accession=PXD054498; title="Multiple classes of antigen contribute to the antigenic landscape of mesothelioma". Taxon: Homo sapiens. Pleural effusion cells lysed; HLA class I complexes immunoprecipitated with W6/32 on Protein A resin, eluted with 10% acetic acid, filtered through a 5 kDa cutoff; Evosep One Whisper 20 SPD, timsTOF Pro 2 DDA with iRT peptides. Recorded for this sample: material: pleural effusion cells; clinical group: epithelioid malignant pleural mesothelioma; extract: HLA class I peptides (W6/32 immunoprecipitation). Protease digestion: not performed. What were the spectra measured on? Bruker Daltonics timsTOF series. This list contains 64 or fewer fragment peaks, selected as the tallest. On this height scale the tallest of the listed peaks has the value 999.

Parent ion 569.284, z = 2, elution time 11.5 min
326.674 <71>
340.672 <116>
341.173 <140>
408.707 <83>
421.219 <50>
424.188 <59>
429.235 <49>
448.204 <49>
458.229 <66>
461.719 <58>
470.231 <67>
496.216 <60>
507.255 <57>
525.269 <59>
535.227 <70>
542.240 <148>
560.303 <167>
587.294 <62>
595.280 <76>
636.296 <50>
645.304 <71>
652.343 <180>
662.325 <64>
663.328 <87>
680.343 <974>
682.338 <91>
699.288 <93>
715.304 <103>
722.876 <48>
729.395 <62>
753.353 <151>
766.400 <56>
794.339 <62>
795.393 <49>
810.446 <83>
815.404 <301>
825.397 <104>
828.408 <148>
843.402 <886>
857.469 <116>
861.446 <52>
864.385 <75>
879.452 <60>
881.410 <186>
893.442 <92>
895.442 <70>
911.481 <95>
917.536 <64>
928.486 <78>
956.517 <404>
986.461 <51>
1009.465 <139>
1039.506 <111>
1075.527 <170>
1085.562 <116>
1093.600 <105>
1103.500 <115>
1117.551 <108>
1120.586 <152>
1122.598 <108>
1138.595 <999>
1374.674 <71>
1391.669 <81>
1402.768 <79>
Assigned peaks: y3 at 458.23 | y4 at 595.28 | y5 at 682.34 | y6 at 753.35 | y7 at 881.41 | y8 at 1009.47 | b6 at 680.34 | b6(2+) at 340.67 | b7 at 843.40 | b8 at 956.52 | y7-NH3 at 864.39 | y8-H2O(2+) at 496.22 | b5-H2O at 525.27 | b6-H2O at 662.33 | b6-NH3 at 663.33 | b7-H2O at 825.40 | b8-NH3(2+) at 470.23 | a6 at 652.34 | a7 at 815.40 | a8 at 928.49 | int. QASH at 424.19
Best match: KQQASHYLY
Assignment confidence: 0.99
Modifications: none | Explained intensity: 48% | Bond coverage: 8 of 8 | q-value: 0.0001 | Protein: Ribosomal RNA-processing protein 7 homolog A (RRP7A, Q9Y3A4) | Position in protein: 33-41 | Taxon: Homo sapiens | Measured neutral mass: 1136.553 Da | Stretches of unproven order: none